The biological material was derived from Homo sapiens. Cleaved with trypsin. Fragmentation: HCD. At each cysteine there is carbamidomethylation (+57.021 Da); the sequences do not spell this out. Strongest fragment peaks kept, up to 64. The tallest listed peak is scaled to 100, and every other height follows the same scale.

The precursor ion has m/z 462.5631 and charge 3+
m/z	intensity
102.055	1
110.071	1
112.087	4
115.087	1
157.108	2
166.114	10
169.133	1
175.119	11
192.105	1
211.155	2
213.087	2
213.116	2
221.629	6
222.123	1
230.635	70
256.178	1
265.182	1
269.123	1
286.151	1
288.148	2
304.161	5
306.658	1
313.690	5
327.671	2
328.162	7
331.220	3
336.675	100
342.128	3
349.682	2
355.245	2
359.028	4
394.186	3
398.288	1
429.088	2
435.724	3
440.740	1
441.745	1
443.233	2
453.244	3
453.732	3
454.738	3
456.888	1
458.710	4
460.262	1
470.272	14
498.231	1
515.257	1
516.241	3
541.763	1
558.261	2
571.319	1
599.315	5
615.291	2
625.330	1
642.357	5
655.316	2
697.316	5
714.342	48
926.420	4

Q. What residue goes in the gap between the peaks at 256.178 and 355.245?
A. Gap: 99.067 | Match: valine (V) | Residue mass: 99.068

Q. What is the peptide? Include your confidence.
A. RVVDEDPDERR - very high

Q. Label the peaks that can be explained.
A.
  102.055 imm. E
  112.087 imm. R-NH3
  157.108 y1-H2O+
  166.114 y2++
  175.119 y1+
  213.087 DP internal
  221.629 y3-H2O++
  222.123 y3-NH3++
  230.635 y3++
  256.178 b2+
  286.151 ER internal
  288.148 y4++
  327.671 y5-H2O++
  328.162 y5-NH3++
  331.220 y2+
  336.675 y5++
  342.128 EDP internal
  355.245 b3+
  394.186 y6++
  443.233 y3-NH3+
  453.244 b4-NH3+
  456.888 precursor-NH3+++
  458.710 y7++
  460.262 y3+
  470.272 b4+
  498.231 PDER internal
  558.261 y4-NH3+
  571.319 a5+
  599.315 b5+
  615.291 y10++
  655.316 y5-NH3+
  697.316 b6-NH3+
  714.342 b6+
  926.420 b8+

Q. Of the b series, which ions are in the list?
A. b2, b3, b4, b5, b6 and b8.

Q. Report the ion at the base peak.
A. The peak at m/z 336.675 belongs to y5++, i.e. the last 5 residues (PDERR), charge 2+.